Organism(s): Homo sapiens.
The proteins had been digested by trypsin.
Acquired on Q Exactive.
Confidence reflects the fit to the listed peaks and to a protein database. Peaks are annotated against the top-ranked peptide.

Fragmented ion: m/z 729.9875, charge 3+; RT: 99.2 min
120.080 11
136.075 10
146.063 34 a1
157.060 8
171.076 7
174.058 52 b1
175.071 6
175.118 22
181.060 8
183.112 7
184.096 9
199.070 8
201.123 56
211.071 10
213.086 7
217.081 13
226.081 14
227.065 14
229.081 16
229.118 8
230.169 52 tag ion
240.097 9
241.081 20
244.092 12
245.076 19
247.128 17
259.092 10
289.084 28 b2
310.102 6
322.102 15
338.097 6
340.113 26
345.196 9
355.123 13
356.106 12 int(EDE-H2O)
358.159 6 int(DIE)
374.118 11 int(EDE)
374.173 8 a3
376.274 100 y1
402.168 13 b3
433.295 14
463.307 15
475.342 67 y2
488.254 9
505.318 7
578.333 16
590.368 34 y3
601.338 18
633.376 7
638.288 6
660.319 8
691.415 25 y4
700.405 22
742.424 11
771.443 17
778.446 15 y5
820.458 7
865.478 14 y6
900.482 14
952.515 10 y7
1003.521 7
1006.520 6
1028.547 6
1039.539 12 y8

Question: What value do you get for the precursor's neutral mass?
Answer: 2186.941 Da = 3 × (m/z − 1.00728).

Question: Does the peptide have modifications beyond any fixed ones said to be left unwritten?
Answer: Yes: acetylation on the N-terminus and a TMT 6/10/11-plex tag on K17.

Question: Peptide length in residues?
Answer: The peptide has 17 residues.

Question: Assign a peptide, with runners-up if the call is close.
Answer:
1. [+42.0106]-MDIEDEENMSSSSTDVK[+229.1629], secure, 99%

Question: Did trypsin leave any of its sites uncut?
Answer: None.

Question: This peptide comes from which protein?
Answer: Double-stranded RNA-specific editase 1 (ADARB1, P78563), residues 1 to 17.